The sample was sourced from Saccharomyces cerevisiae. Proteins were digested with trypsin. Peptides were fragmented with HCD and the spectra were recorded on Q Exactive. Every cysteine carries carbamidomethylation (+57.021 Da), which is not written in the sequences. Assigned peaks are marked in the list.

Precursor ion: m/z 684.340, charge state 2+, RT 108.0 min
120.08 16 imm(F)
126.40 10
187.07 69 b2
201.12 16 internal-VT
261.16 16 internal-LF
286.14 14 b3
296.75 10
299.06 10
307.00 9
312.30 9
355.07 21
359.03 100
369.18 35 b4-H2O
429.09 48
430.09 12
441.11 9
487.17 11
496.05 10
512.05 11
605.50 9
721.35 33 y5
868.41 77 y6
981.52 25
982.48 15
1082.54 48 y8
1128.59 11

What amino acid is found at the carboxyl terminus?
R (arginine).

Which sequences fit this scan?
DAVTLFCCLLR, almost certain

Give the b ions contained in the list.
b2 and b3.

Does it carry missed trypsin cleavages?
The peptide contains none.

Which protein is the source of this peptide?
DNA-directed RNA polymerase II subunit RPB1 (RPO21, P04050), residues 1013 to 1023.